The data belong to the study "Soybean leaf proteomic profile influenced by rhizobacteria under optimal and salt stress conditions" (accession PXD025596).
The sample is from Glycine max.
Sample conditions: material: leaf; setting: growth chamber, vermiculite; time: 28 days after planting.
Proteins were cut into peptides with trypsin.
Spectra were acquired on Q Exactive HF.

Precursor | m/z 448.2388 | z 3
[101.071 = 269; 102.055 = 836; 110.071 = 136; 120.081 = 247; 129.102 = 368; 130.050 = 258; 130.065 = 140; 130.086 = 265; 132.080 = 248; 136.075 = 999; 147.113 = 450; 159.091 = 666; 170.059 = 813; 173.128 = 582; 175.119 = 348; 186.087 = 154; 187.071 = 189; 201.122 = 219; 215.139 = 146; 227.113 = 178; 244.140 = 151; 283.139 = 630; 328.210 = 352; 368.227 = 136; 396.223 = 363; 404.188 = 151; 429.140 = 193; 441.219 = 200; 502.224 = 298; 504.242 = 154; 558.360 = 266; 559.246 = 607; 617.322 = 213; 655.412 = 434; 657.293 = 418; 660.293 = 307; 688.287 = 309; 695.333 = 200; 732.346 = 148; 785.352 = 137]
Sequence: SREEGEPGQIIK
Confidence in the match: very high, 99%
Competing matches: none
Modified residues: none
Formula: C56H95N17O21
Bond coverage: 6 of 11
Neutral mass: 1341.695 Da
Order taken from the database: S1-R2, G8-I11
Labelled peaks:
[101.071 = 269 (Q immonium); 102.055 = 836 (E immonium); 110.071 = 136 (?); 120.081 = 247 (?); 129.102 = 368 (y1-H2O); 130.050 = 258 (?); 130.065 = 140 (?); 130.086 = 265 (y1-NH3); 132.080 = 248 (?); 136.075 = 999 (?); 147.113 = 450 (y1); 159.091 = 666 (?); 170.059 = 813 (?); 173.128 = 582 (?); 175.119 = 348 (?); 186.087 = 154 (?); 187.071 = 189 (?); 201.122 = 219 (?); 215.139 = 146 (?); 227.113 = 178 (b2-NH3); 244.140 = 151 (b2); 283.139 = 630 (int(PGQ)); 328.210 = 352 (y6²⁺); 368.227 = 136 (?); 396.223 = 363 (int(PGQI)); 404.188 = 151 (?); 429.140 = 193 (?); 441.219 = 200 (?); 502.224 = 298 (b4); 504.242 = 154 (?); 558.360 = 266 (y5); 559.246 = 607 (b5); 617.322 = 213 (?); 655.412 = 434 (y6); 657.293 = 418 (?); 660.293 = 307 (a6); 688.287 = 309 (b6); 695.333 = 200 (?); 732.346 = 148 (?); 785.352 = 137 (?)]